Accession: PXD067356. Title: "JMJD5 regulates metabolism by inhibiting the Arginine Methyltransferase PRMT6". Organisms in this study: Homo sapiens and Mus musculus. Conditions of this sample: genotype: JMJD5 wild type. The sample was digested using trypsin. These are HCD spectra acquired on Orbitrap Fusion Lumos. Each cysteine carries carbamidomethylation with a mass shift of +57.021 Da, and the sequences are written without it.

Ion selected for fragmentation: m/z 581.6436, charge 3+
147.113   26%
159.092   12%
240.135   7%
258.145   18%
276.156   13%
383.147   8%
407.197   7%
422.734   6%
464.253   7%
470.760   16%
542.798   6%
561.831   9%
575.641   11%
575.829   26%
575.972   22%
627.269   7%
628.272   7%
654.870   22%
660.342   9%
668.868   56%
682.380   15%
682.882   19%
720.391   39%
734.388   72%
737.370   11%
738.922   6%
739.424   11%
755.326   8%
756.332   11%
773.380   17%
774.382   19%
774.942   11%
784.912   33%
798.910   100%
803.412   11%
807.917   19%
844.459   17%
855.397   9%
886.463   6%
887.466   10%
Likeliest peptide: RIPSWSGRPIWMEK
Confidence: fairly high
Mods: none; Elemental formula: C80H123N23O19S; Precursor error: +0.2 ppm; Cleavages seen: 6 of 13; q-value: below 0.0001
Peak annotations: y1 at 147.113, y2 at 276.156, y3 at 407.197, y6 at 803.412, y12++ at 737.370, b8++ at 470.760, b10++ at 575.829, b11++ at 668.868, b12++ at 734.388, b13++ at 798.910, y2-H2O at 258.145, y13-H2O++ at 784.912, parent-H2O+++ at 575.641, parent-NH3+++ at 575.972, imm(W) at 159.092